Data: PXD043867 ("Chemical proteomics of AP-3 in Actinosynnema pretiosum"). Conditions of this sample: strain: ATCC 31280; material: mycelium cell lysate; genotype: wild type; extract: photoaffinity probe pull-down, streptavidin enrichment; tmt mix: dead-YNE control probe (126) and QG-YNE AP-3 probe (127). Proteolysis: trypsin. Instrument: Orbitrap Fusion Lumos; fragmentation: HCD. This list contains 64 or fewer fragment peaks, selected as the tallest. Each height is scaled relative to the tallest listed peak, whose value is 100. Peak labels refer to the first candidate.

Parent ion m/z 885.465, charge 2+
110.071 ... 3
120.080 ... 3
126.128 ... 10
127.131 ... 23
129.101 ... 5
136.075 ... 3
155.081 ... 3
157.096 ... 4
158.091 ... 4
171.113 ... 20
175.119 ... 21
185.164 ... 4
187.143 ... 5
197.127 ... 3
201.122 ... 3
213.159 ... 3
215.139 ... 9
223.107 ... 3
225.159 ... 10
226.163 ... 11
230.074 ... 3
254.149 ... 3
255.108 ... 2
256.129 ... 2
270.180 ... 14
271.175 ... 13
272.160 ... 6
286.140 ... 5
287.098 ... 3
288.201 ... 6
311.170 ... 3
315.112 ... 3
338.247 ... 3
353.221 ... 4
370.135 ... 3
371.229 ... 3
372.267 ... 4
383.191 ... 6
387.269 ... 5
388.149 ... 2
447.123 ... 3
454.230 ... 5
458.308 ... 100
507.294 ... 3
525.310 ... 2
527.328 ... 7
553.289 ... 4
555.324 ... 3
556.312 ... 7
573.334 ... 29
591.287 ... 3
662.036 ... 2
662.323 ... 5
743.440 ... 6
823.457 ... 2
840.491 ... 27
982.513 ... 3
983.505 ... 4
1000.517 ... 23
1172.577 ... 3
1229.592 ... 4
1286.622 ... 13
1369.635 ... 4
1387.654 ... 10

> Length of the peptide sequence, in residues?
A total of 18 residues.

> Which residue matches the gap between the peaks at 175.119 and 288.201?
Here the gap is 113.082, a match for leucine or isoleucine (L/I) with its residue mass of 113.084.

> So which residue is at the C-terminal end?
R, arginine.

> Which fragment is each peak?
- y1 +R, 175.119
- y2 +I, 288.201
- y3 +V, 387.269
- y4 +A, 458.308
- y5 +N[Deamidated], 573.334
- y7 +GL, 743.440
- y8 +P, 840.491
- y9 +C[Carbamidomethyl], 1000.517
- y11 +GD, 1172.577
- y12 +G, 1229.592
- y13 +G, 1286.622
- y14 +T, 1387.654
- b2 +IG, 171.113
- b3 +V, 270.180
- y1-NH3, 158.091
- y2-NH3, 271.175
- y5-NH3, 556.312
- y8-NH3, 823.457
- y9-NH3, 983.505
- y14-H2O, 1369.635
- internal GV-CO, 129.101
- internal PG, 155.081
- internal GV, 157.096
- internal VL-CO, 185.164
- internal LT-CO, 187.143
- internal LT-H2O, 197.127
- internal VL, 213.159
- internal LT, 215.139
- internal GGD, 230.074
- internal LTG-H2O, 254.149
- internal LTG, 272.160
- internal GLN[Deamidated], 286.140
- internal GGGD, 287.098
- internal C[Carbamidomethyl]PG, 315.112
- internal GVLT, 371.229
- internal PGLN[Deamidated], 383.191
- internal PGLN[Deamidated]A, 454.230

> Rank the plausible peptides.
IGVLTGGGDC[Carbamidomethyl]PGLN[Deamidated]AVIR
Confidence: firm
Next best: none

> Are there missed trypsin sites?
No, none.

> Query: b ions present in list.
b2 and b3.